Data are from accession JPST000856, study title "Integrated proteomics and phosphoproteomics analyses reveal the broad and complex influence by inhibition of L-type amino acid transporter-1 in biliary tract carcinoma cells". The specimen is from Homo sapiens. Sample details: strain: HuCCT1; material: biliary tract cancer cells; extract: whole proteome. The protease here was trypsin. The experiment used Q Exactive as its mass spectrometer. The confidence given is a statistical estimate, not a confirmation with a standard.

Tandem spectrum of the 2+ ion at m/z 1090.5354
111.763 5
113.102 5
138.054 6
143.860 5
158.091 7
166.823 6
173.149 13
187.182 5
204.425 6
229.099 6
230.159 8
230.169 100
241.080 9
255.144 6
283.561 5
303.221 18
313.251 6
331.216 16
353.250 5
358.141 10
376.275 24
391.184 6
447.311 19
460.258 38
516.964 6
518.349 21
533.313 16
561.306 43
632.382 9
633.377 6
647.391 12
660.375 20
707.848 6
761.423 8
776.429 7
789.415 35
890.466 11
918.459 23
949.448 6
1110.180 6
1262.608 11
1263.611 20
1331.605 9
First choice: [TMT6plex]-TETVEEPMEEEEAAK[TMT6plex]
Certainty: 0.99
Other possibilities: none in contention
Mods: a TMT 6/10/11-plex tag on the N-terminus and a TMT 6/10/11-plex tag on K15
Molecular formula: C86[13C]8H152N18[15N]2O36S
Theoretical neutral mass: 2179.0608 Da
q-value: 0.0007
Taxon: Homo sapiens
Order not shown by the fragments: P7-E10
Ion assignments: internal PM at 229.099; cleaved tag at 230.169; a1 at 303.221; b1 at 331.216; internal EPM at 358.141; y1 at 376.275; y2 at 447.311; b2 at 460.258; y3 at 518.349; a3 at 533.313; b3 at 561.306; a4 at 632.382; y4 at 647.391; b4 at 660.375; a5 at 761.423; y5 at 776.429; b5 at 789.415; a6 at 890.466; b6 at 918.459; y9 at 1262.608